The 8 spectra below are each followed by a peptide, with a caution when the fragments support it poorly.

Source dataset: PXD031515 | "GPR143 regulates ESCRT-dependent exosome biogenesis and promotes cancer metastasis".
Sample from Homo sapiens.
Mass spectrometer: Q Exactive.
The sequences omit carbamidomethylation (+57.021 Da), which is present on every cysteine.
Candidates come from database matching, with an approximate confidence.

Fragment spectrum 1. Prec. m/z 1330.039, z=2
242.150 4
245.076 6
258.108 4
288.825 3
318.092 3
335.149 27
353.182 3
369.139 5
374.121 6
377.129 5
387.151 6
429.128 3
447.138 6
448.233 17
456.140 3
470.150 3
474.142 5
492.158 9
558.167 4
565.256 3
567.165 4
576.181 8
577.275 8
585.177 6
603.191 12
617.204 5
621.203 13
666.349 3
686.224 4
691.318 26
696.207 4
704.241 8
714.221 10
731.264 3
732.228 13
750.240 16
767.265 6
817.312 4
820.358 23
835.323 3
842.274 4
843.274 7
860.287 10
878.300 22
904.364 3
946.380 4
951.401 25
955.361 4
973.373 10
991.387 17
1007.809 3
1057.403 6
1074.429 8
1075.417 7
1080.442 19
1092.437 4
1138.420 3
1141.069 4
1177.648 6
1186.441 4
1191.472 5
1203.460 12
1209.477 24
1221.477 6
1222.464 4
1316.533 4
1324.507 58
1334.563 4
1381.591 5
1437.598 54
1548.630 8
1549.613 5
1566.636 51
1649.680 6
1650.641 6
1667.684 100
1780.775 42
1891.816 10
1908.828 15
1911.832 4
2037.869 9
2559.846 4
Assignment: SSSDDEEQLTELDEEMENEICR via the M+1 peak (very strong, 99%)
Peak identities: 242.150 internal QL, 245.076 internal DE, 258.108 internal EQ, 318.092 internal SDD, 335.149 y2+, 369.139 internal EEQ-H2O, 374.121 internal DEE, 377.129 b4+, 387.151 internal EEQ, 447.138 internal SDDE, 448.233 y3+, 474.142 b5-H2O+, 492.158 b5+, 577.275 y4+, 603.191 b6-H2O+, 621.203 b6+, 691.318 y5+, 732.228 b7-H2O+, 750.240 b7+, 820.358 y6+, 860.287 b8-H2O+, 878.300 b8+, 951.401 y7+, 973.373 b9-H2O+, 991.387 b9+, 1074.429 b10-H2O+, 1075.417 b10-H2O+ isotope, 1080.442 y8+, 1092.437 b10+, 1191.472 y9-H2O+, 1203.460 b11-H2O+, 1209.477 y9+, 1221.477 b11+, 1222.464 b11+ isotope, 1324.507 y10+, 1334.563 b12+, 1437.598 y11+, 1548.630 y12-H2O+, 1549.613 y12-NH3+, 1566.636 y12+, 1649.680 y13-H2O+, 1667.684 y13+, 1780.775 y14+, 1891.816 y15-NH3+, 1908.828 y15+, 2037.869 y16+

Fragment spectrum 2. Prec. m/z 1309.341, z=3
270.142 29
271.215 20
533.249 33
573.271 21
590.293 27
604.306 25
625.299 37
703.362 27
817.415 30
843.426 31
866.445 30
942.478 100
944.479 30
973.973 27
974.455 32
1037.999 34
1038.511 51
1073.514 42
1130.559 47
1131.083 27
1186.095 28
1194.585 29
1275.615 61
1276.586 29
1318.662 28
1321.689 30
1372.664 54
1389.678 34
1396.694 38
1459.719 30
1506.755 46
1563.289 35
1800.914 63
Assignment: no peptide assigned

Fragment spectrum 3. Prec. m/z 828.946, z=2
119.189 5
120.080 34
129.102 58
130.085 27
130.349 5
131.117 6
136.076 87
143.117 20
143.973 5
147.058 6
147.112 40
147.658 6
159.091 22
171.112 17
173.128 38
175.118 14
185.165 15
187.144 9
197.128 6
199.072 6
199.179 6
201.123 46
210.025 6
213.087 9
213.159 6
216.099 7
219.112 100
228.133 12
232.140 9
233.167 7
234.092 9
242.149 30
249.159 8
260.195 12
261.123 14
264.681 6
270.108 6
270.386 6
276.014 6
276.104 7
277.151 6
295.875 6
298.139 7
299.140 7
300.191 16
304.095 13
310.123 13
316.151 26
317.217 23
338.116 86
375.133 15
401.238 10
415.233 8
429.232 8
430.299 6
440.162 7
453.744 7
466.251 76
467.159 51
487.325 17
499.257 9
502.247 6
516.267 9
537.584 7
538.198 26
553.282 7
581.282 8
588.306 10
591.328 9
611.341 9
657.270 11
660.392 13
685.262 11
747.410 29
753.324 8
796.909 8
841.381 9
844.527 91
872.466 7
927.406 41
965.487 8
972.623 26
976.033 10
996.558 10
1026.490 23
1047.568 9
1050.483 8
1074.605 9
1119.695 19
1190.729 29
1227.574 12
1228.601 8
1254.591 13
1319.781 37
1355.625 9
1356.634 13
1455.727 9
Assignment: (ac)-YMEAFKPFLGIGLK via the M+1 peak (very strong, 99%)
Peak identities: 120.080 imm. F, 129.102 y1-H2O+, 130.085 y1-NH3+, 136.076 imm. Y, 147.112 y1+, 228.133 internal GIG, 260.195 y2+, 300.191 y3-NH3+, 317.217 y3+, 415.233 internal PFLG, 430.299 y4+, 487.325 y5+, 660.392 y12++, 844.527 y8+, 972.623 y9+, 1119.695 y10+, 1190.729 y11+, 1319.781 y12+

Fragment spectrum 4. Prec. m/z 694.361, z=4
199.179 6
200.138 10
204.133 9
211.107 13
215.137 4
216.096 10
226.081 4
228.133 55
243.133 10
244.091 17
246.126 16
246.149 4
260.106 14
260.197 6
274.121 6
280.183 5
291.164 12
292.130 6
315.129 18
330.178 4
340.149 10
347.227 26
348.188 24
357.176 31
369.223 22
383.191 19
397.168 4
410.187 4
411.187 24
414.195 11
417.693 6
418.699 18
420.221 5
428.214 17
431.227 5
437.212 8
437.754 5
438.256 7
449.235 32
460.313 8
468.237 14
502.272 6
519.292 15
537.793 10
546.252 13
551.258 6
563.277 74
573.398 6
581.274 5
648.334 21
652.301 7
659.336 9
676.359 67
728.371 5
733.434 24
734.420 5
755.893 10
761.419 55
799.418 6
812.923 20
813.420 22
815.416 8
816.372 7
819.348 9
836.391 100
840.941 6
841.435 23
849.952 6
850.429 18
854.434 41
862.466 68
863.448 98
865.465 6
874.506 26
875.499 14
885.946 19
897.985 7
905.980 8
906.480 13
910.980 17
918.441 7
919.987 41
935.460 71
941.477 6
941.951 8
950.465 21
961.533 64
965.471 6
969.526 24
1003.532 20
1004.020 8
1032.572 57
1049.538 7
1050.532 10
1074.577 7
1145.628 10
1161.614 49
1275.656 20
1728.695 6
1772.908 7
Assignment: KYQVELLEAALDHNTIVCLNTGSGK via the M+1 peak (very strong, 99%)
Peak identities: 200.138 internal QV-CO, 204.133 y2+, 215.137 internal TI, 216.096 internal NT, 228.133 internal QV, 243.133 internal EL, 246.126 internal CL-CO, 260.106 internal VC, 274.121 internal CL, 291.164 y3+, 292.130 internal YQ, 330.178 y4-H2O+, 348.188 y4+, 357.176 internal QVE, 410.187 y8-NH3++, 418.699 y8++, 420.221 b3+, 431.227 y5-H2O+, 437.212 internal ALDH, 437.754 b7++, 438.256 b7++ isotope, 449.235 y5+, 468.237 y9++, 502.272 b8++, 519.292 b4+, 537.793 b9++, 546.252 y6-NH3+, 563.277 y6+, 648.334 b5+, 659.336 y7-NH3+, 676.359 y7+, 733.434 a6+, 755.893 b13++, 761.419 b6+, 812.923 b14++, 813.420 b14++ isotope, 819.348 y8-NH3+, 836.391 y8+, 841.435 y16-H2O++, 850.429 y16++, 854.434 b15-H2O++, 863.448 b15++, 874.506 b7+, 875.499 b7+ isotope, 885.946 y17++, 910.980 b16-H2O++, 918.441 y9-NH3+, 919.987 b16++, 935.460 y9+, 941.477 y18-H2O++, 941.951 y18-NH3++, 950.465 y18++, 969.526 b17++, 1003.532 b8+, 1049.538 b18++, 1074.577 b9+, 1145.628 b10+

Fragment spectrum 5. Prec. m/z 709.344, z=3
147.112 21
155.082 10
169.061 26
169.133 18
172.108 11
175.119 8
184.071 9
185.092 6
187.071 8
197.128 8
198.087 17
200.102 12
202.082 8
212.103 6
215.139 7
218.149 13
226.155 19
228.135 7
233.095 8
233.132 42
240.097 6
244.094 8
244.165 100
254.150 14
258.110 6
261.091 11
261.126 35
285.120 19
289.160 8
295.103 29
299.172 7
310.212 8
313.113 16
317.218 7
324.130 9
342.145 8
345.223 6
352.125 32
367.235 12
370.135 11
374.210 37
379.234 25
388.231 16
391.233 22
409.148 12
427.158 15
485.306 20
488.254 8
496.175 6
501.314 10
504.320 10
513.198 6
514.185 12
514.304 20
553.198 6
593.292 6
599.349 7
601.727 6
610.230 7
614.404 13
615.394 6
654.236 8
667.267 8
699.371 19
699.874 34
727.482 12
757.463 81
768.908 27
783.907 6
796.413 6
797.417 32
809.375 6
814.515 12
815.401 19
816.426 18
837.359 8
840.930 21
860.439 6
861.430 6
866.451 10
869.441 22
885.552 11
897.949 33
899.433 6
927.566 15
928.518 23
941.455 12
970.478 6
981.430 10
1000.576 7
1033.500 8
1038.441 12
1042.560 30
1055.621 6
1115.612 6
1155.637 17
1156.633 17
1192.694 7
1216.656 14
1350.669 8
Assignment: EGGSGGSGPSCHQGIPGVLFPK via the M+1 peak (very strong, 99%)
Peak identities: 147.112 y1+, 169.061 b2-H2O+, 184.071 internal GGS-H2O, 187.071 b2+, 202.082 internal GGS, 226.155 y2-H2O+, 244.094 b3+, 244.165 y2+, 254.150 internal PGV, 299.172 internal QGI, 313.113 b4-H2O+, 367.235 internal IPGV, 370.135 b5-H2O+, 374.210 y3-NH3+, 379.234 y7++, 391.233 y3+, 427.158 b6-H2O+, 504.320 y4+, 514.185 b7-H2O+, 514.304 internal PGVLF, 667.267 internal PSCHQG, 757.463 y7+, 768.908 y14++, 797.417 y15++, 840.930 y16++, 860.439 y17-H2O++, 869.441 y17++, 897.949 y18++, 927.566 y9+, 981.430 b21-NH3++, 1055.621 y10+, 1192.694 y11+

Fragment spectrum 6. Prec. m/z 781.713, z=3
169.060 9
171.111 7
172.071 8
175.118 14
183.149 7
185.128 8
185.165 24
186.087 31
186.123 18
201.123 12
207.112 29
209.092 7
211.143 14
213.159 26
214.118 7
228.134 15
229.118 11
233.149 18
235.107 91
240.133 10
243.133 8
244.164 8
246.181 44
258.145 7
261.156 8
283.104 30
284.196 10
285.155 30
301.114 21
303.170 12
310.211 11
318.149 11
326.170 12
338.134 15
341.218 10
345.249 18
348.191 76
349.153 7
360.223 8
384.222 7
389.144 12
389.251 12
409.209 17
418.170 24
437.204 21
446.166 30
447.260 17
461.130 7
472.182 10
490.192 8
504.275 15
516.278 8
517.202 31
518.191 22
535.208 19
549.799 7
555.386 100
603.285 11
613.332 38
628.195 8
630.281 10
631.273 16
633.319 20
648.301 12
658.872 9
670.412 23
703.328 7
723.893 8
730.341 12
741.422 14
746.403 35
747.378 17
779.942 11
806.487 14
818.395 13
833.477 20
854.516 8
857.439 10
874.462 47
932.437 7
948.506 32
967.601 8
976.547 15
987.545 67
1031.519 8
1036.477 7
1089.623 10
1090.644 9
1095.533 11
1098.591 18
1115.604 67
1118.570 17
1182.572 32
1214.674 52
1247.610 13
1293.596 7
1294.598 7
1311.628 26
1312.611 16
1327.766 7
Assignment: EGNYAIVANVESM(ox)DYDPLVVK via the M+1 peak (very strong, 99%)
Peak identities: 169.060 b2-H2O+, 246.181 y2+, 283.104 b3-H2O+, 284.196 internal AIV, 285.155 internal VAN, 301.114 b3+, 310.211 internal PLV, 326.170 internal DPL, 345.249 y3+, 348.191 internal YAI, 349.153 internal NYA, 384.222 internal VANV, 446.166 b4-H2O+, 447.260 internal YAIV, 517.202 b5-H2O+, 518.191 b5-NH3+, 535.208 b5+, 555.386 y5+, 630.281 b6-H2O+, 631.273 b6-NH3+, 648.301 b6+, 670.412 y6+, 730.341 b7-NH3+, 747.378 b7+, 818.395 b8+, 833.477 y7+, 932.437 b9+, 948.506 y8+, 1031.519 b10+, 1095.533 y9+, 1118.570 y10-CH4SO+, 1182.572 y10+, 1247.610 b12+, 1293.596 y11-H2O+, 1294.598 y11-NH3+, 1311.628 y11+, 1312.611 y11+ isotope

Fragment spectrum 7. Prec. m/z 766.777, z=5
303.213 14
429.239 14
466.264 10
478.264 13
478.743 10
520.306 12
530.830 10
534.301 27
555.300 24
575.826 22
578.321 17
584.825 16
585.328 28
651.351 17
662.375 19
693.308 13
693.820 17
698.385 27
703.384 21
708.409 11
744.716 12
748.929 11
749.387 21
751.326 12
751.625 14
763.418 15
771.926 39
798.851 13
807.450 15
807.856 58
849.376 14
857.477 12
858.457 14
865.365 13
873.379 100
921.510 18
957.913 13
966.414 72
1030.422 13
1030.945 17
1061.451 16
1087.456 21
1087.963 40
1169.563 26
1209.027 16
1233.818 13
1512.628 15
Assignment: IQLPHNPGPITVQFINQWMNDTDCFLGHHDRK via the M+1 peak (very strong, 98%)
Peak identities: 303.213 y2+, 429.239 b8++, 466.264 internal PGPIT, 534.301 b10++, 555.300 y4+, 575.826 b11-H2O++, 584.825 b11++, 585.328 b11++ isotope, 693.308 y11++, 693.820 y11++ isotope, 698.385 b13++, 703.384 b6+, 749.387 y6+, 763.418 b14-NH3++, 771.926 b14++, 798.851 y13-H2O++, 807.856 y13++, 857.477 b8+, 873.379 y14++, 957.913 y15-NH3++, 966.414 y15++, 1030.422 y16++, 1087.456 y17++, 1087.963 y17++ isotope, 1169.563 y9+, 1209.027 y19-NH3++

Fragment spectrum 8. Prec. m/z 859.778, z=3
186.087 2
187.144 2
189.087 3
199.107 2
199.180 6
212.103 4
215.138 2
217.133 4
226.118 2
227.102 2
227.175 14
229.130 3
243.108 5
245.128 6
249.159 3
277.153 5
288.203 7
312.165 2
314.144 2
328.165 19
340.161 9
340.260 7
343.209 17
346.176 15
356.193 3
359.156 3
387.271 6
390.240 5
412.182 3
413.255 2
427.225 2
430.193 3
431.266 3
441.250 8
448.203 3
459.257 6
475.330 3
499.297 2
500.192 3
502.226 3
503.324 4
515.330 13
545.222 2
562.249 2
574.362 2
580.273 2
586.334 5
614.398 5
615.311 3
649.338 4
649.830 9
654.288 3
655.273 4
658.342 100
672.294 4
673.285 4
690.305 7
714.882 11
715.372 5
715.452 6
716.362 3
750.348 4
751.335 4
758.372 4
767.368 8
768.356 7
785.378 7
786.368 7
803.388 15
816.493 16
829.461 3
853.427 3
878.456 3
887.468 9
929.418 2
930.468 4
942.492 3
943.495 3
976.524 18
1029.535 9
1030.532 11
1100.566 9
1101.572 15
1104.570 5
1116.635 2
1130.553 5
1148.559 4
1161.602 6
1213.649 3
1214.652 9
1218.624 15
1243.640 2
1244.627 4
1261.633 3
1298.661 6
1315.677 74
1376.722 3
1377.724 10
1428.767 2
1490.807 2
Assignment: STSTANQLPFTLPGGQCTTVQVLR via the M+1 peak (very strong, 99%)
Peak identities: 186.087 internal AN, 187.144 internal TL-CO, 189.087 b2+, 212.103 internal PGG, 215.138 internal TL, 217.133 internal PF-CO, 243.108 internal NQ, 245.128 internal PF, 288.203 y2+, 314.144 internal ANQ, 328.165 internal PFT-H2O, 340.161 internal PGGQ, 346.176 internal PFT, 356.193 internal NQL, 359.156 b4-H2O+, 387.271 y3+, 427.225 internal ANQL, 430.193 b5-H2O+, 448.203 b5+, 459.257 internal LPFT, 500.192 internal PGGQC, 515.330 y4+, 545.222 b6-NH3+, 562.249 b6+, 614.398 y5+, 649.338 y12-H2O++, 649.830 y12-NH3++, 658.342 y12++, 672.294 b7-H2O+, 690.305 b7+, 714.882 y13++, 715.372 y13++ isotope, 715.452 y6+, 785.378 b8-H2O+, 786.368 b8-NH3+, 803.388 b8+, 816.493 y7+, 878.456 y16-H2O++, 887.468 y16++, 976.524 y8+, 1130.553 b11-H2O+, 1148.559 b11+, 1161.602 y10+, 1218.624 y11+, 1243.640 b12-H2O+, 1244.627 b12-H2O+ isotope, 1261.633 b12+, 1298.661 y12-NH3+, 1315.677 y12+, 1428.767 y13+